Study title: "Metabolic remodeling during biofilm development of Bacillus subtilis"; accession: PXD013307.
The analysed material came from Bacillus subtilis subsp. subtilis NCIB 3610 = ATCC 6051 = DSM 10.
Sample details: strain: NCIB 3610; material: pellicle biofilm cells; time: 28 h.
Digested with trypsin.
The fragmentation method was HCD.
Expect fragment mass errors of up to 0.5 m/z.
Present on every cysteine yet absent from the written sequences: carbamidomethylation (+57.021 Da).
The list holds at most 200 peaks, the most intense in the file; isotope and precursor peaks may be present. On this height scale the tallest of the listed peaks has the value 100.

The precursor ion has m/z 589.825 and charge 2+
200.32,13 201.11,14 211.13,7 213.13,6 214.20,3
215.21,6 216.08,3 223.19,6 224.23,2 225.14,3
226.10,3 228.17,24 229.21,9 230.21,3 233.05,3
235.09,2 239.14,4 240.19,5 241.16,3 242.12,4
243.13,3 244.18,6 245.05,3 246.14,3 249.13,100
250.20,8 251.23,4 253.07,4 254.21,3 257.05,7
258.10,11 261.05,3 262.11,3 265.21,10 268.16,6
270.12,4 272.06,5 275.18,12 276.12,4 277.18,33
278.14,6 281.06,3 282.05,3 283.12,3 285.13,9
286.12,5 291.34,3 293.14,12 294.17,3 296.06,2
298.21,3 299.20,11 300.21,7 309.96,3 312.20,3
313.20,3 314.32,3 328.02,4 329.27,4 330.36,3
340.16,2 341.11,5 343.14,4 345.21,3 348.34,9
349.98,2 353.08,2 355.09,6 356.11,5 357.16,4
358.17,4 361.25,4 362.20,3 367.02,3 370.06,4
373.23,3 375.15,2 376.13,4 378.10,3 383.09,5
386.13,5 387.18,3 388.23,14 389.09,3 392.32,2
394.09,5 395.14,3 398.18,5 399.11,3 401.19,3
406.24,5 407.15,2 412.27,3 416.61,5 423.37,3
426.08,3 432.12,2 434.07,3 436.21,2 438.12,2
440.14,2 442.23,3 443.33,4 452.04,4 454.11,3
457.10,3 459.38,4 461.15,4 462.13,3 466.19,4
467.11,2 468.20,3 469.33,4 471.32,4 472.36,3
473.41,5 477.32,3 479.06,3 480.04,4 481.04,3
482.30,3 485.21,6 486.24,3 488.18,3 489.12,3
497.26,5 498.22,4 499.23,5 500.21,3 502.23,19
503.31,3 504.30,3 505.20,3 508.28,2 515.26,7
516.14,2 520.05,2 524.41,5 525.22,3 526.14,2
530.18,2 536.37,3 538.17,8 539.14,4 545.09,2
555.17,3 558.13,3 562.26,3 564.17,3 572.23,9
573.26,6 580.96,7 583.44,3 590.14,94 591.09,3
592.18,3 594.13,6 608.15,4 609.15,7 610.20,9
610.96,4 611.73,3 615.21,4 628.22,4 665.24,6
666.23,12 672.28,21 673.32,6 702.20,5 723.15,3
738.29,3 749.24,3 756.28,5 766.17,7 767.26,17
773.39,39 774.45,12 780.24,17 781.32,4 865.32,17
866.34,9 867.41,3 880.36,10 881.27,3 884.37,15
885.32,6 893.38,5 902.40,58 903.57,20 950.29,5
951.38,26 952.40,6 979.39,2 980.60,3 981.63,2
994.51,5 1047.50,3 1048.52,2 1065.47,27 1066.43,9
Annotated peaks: a2 = 249.13; y2-NH3 = 258.10; y2 = 275.18; b2 = 277.18; y3 = 388.23; y3 M+1 = 389.09; y4 = 502.23; y4 M+1 = 503.31; b5 = 564.17; y6 = 672.28; y6 M+1 = 673.32; y7 = 773.39; y7 M+1 = 774.45; y8 = 902.40; y8 M+1 = 903.57; y9 = 1065.47; y9 M+1 = 1066.43
Likeliest peptide: IYETGLNLQK
Conf.: 0.99
Mods: none; Chemical formula: C53H87N13O17; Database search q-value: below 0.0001; Species: Bacillus subtilis; Measured neutral mass: 1177.635 Da